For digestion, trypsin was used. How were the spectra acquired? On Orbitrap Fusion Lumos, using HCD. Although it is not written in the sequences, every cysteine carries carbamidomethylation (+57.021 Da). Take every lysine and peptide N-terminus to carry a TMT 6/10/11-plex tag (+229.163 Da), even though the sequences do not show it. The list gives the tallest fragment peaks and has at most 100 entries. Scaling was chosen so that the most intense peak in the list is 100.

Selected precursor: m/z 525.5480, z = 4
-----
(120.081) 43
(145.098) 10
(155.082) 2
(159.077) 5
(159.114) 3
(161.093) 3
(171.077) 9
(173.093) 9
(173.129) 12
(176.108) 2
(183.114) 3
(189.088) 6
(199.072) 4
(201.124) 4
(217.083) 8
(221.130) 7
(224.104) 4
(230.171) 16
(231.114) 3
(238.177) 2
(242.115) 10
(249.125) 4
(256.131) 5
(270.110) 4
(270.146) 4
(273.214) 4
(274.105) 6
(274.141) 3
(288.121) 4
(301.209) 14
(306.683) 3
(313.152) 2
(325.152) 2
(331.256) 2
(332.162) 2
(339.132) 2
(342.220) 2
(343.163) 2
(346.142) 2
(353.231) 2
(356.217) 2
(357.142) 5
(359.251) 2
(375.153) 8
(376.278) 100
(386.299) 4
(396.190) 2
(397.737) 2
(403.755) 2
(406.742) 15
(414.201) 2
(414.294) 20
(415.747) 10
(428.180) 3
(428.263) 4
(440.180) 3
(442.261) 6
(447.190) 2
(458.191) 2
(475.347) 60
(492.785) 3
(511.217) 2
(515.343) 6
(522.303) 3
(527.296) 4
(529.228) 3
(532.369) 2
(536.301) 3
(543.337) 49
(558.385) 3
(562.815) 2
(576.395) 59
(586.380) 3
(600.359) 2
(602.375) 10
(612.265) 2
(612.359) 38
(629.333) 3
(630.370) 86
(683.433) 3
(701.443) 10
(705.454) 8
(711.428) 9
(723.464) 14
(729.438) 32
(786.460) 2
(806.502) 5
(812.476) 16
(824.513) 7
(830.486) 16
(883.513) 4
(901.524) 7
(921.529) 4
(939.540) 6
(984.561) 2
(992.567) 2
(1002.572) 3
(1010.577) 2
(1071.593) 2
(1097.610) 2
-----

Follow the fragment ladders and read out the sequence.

In neutral form, the 4+ precursor at m/z 525.5480 has a mass of 2098.163 Da.

In the y series, reading runs from the C-terminus and begins at water plus a proton (19.018):
y1 376.278: +357.260 = K(+229.16)
y2 475.347: +99.069 = V
y3 576.395: +101.048 = T
y4 723.464: +147.069 = F
y5 824.513: +101.049 = T
y6 939.540: +115.027 = D
y7 1010.577: +71.037 = A
y8 1097.610: +87.033 = S
From the last y ion to the whole peptide (MH+): 1001.56 = a gap of unknown composition

b ladder, read from the N-terminal end, beginning with a proton (1.007):
b1 301.209: +300.202 = A with the terminal +229.16
b2 414.294: +113.085 = L/I
b3 543.337: +129.043 = E
b4 630.370: +87.033 = S
b5 729.438: +99.068 = V
b6 830.486: +101.048 = T
b7 901.524: +71.038 = A
b8 1002.572: +101.048 = T

This spectrum was matched to ALESVTATSADTFTVK, which has a computed mass of 2098.156 Da. The ladders do not distinguish L from I.

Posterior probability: 0.99
Ions assigned: 120.08 is Imm-F, 145.10 is internal-TA-CO, 155.08 is internal-TA-H2O, 159.08 is internal-SA, 161.09 is internal-TS-CO, 171.08 is internal-TS-H2O, 173.09 is internal-TA, 173.13 is internal-VT-CO, 183.11 is internal-VT-H2O, 189.09 is internal-TS, 199.07 is internal-ES-H2O, 201.12 is internal-VT, 217.08 is internal-ES, 221.13 is internal-TF-CO, 230.17 is whole tag, 231.11 is internal-TF-H2O, 238.18 is y2++, 249.13 is internal-TF, 256.13 is internal-TAT-H2O, 270.11 is internal-ADT-H2O, 273.21 is a1, 274.11 is internal-SAD, 274.14 is internal-TAT, 288.12 is internal-ADT, 301.21 is b1, 353.23 is y4-H2O++, 359.25 is y1-NH3, 375.15 is internal-TSAD, 376.28 is y1, 386.30 is a2, 403.76 is y5-H2O++, 414.29 is b2, 475.35 is y2, 515.34 is a3, 543.34 is b3, 558.39 is y3-H2O, 576.40 is y3, 602.38 is a4, 612.36 is b4-H2O, 630.37 is b4, 701.44 is a5, 705.45 is y4-H2O, 711.43 is b5-H2O, 723.46 is y4, 729.44 is b5, 806.50 is y5-H2O, 812.48 is b6-H2O, 824.51 is y5, 830.49 is b6, 883.51 is b7-H2O, 901.52 is b7, 921.53 is y6-H2O, 939.54 is y6, 984.56 is b8-H2O, 992.57 is y7-H2O, 1002.57 is b8, 1010.58 is y7, 1071.59 is b9-H2O, 1097.61 is y8